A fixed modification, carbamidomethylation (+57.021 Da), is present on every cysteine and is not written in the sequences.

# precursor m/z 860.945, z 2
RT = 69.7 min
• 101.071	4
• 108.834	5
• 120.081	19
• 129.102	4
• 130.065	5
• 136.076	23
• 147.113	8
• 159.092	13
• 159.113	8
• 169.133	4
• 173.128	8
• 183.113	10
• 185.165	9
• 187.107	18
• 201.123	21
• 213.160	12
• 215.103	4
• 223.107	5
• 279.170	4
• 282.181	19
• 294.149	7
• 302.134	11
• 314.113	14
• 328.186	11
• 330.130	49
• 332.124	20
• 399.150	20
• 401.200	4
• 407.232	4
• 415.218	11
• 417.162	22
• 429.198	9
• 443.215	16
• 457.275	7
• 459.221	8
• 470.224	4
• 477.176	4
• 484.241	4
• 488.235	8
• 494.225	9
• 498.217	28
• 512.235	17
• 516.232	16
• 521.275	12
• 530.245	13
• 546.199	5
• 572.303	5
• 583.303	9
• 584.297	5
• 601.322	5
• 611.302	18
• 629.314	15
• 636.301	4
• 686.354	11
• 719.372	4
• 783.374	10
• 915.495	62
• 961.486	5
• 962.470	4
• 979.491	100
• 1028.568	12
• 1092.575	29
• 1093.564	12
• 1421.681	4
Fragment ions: y1 +K = 147.113, y2 +M(+15.99) = 294.149, y3 +L = 407.232, y4 +N = 521.275, y5 +D = 636.301, y6 +F = 783.374, y8 +PV = 979.491, y9 +L = 1092.575, b2 +IS = 201.123, b4 +VD = 415.218, b5 +D = 530.245, b6 +V = 629.314, y1-H2O = 129.102, y4-CH4SO = 457.275, y5-CH4SO = 572.303, y6-CH4SO = 719.372, y8-CH4SO = 915.495, y8-H2O = 961.486, y8-NH3 = 962.470, b2-H2O = 183.113, b3-H2O = 282.181, b5-H2O = 512.235, b6-H2O = 611.302, a2 = 173.128, a6 = 601.322, internal SVD = 302.134, internal DVL = 328.186, internal VDD = 330.130, internal SVDD = 417.162, internal VDDV = 429.198, internal DDVL = 443.215, internal PVFD = 459.221, internal PVFDNL = 686.354, F immonium = 120.081
Leading candidate: ISVDDVLPVFDNLM(+15.99)K (prob. 0.99)
PTMs: oxidation on M14; Chemical formula: C77H125N17O25S; Calculated mass: 1719.8753 Da; Explained intensity: 66%; Order not shown by the fragments: I1-S2, V3-D4, P8-V9

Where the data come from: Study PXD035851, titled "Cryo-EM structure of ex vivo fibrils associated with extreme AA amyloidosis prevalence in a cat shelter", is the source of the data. Taxon: Felis catus. The protease used was trypsin. Fragmentation by HCD; spectra measured on Q Exactive.